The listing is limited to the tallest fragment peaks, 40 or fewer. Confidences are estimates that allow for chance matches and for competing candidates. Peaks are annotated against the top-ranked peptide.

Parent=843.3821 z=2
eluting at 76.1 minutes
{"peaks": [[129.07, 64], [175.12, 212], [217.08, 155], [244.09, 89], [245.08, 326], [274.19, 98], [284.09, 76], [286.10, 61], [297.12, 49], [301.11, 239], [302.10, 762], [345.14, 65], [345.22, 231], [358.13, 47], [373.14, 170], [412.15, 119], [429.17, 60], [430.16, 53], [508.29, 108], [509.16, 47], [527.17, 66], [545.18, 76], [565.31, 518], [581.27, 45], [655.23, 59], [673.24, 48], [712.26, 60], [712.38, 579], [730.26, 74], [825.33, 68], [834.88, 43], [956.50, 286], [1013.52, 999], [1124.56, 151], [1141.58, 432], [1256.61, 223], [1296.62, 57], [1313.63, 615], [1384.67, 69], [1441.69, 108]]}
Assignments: 274.19: y2 +VR; 345.22: y3 +A; 508.29: y4 +Y; 565.31: y5 +G; 712.38: y6 +F; 956.50: y8 +IM; 1013.52: y9 +G; 1141.58: y10 +Q; 1256.61: y11 +D; 1313.63: y12 +G; 1384.67: y13 +A; 1441.69: y14 +G; 245.08: b2 +DE; 302.10: b3 +G; 373.14: b4 +A; 430.16: b5 +G; 545.18: b6 +D; 673.24: b7 +Q; 730.26: b8 +G; 1124.56: y10-NH3; 284.09: b3-H2O; 412.15: b5-H2O; 527.17: b6-H2O; 655.23: b7-H2O; 712.26: b8-H2O; 825.33: b9-H2O; 217.08: a2; 345.14: a4; 244.09: int DQ; 301.11: int GDQ; 358.13: int GDQG
Best hit: DEGAGDQGIMFGYAVR
Confidence in the match: almost certain, 99%
Mods: none; Elemental formula: C72H108N20O25S; Calculated monoisotopic mass: 1684.7515 Da; Precursor error: -1.1 ppm; Intensity explained: 92%; Backbone bonds with an ion: 12 of 15; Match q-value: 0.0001; Precursor neutral mass: 1684.750 Da

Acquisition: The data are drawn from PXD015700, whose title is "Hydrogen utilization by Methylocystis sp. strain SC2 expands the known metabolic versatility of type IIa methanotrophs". The sample derives from Methylocystis hydrogenophila. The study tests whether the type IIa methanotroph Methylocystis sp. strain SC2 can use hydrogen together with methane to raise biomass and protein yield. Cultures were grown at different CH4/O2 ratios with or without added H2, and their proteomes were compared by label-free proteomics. Sample conditions: strain: SC2; material: cells. The proteins were cleaved with trypsin. Instrument: Q Exactive.